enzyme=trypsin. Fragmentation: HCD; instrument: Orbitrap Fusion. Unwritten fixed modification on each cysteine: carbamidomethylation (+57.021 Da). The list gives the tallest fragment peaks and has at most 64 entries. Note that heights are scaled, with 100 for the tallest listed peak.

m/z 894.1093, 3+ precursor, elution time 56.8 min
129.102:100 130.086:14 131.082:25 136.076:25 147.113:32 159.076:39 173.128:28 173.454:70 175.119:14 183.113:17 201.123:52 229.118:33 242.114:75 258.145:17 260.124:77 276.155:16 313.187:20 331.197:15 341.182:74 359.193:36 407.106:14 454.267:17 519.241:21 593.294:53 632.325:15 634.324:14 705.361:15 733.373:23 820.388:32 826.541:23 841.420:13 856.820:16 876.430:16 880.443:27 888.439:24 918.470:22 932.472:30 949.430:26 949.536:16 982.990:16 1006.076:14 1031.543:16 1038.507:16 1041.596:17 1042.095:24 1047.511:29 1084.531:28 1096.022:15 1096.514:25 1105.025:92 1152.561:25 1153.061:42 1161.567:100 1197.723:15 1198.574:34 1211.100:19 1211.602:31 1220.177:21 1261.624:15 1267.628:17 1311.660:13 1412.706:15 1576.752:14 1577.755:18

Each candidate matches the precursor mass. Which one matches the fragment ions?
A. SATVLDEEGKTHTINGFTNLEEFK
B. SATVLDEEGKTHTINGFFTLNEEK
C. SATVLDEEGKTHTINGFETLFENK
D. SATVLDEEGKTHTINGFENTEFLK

B - SATVLDEEGKTHTINGFFTLNEEK. Matches (b and y ions) = 17 for A, 20 for B, 18 for C and 17 for D.

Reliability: very high, 99%
Peaks accounted for:
  1161.567 y20++
  129.102 y1-H2O
  1105.025 y19++
  260.124 b3
  242.114 b3-H2O
  341.182 b4-H2O
  201.123 int. TV
  1153.061 y20-NH3++
  159.076 b2
  359.193 b4
  1198.574 y10
  229.118 int. LD
  147.113 y1
  1211.602 y21++ isotope
  1047.511 y18++
  173.128 int. TV-CO
  1084.531 y9
  880.443 y7
  1096.514 y19-NH3++
  131.082 a2
  1152.561 y20-H2O++
  888.439 p-NH3+++
  733.373 y6
  918.470 y16++
  519.241 y4
  1211.100 y21++
  183.113 int. TV-H2O
  454.267 b5-H2O
  258.145 y2-H2O
  276.155 y2
  1038.507 y18-H2O++
  982.990 y17++
  632.325 y5
  1412.706 y12
  331.197 a4
  1261.624 y22++
  1096.022 y19-H2O++
  130.086 y1-NH3
  1311.660 y11
  841.420 y22+++